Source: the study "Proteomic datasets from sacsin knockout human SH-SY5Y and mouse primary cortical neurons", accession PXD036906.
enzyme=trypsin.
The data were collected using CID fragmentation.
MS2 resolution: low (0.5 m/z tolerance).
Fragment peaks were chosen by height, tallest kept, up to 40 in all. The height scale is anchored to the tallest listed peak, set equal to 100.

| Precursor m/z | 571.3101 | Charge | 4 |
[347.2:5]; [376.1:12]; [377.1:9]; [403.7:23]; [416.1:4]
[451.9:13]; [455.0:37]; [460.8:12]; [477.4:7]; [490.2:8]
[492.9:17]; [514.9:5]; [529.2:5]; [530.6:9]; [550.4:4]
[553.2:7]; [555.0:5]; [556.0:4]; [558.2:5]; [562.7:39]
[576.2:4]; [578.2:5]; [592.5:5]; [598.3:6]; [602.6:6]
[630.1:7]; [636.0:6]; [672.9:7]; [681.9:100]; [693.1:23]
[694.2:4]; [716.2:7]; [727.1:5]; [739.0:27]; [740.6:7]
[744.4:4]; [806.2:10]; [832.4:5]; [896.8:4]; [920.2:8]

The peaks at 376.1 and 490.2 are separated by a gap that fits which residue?
The residue matching the gap of 114.1 is asparagine (N), residue mass 114.0.

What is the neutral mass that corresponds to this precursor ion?
Computed: 2281.211 Da. Method: (m/z − 1.00728) × 4.

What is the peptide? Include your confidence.
[TMT6plex]-SNFDLNPDLHLPAENK[TMT6plex] [0.99]

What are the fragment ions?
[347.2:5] [unassigned]; [376.1:12] [y1]; [377.1:9] [unassigned]; [403.7:23] [b5^2]; [416.1:4] [unassigned]
[451.9:13] [unassigned]; [455.0:37] [y10^3]; [460.8:12] [b6^2]; [477.4:7] [unassigned]; [490.2:8] [y2]
[492.9:17] [y11^3]; [514.9:5] [unassigned]; [529.2:5] [unassigned]; [530.6:9] [y12^3]; [550.4:4] [unassigned]
[553.2:7] [unassigned]; [555.0:5] [unassigned]; [556.0:4] [unassigned]; [558.2:5] [unassigned]; [562.7:39] [unassigned]
[576.2:4] [unassigned]; [578.2:5] [b3]; [592.5:5] [unassigned]; [598.3:6] [unassigned]; [602.6:6] [unassigned]
[630.1:7] [unassigned]; [636.0:6] [unassigned]; [672.9:7] [unassigned]; [681.9:100] [y10^2]; [693.1:23] [b4]
[694.2:4] [b4 M+1]; [716.2:7] [unassigned]; [727.1:5] [unassigned]; [739.0:27] [y11^2]; [740.6:7] [unassigned]
[744.4:4] [unassigned]; [806.2:10] [b5]; [832.4:5] [b13^2]; [896.8:4] [b14^2]; [920.2:8] [b6]

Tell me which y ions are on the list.
y1, y2, y10, y11 and y12.

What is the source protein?
Nardilysin (Nrdc, Q8BHG1), residues 657 to 672.

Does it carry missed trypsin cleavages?
Missed sites: 0.

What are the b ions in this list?
b3, b4, b5, b6, b13 and b14.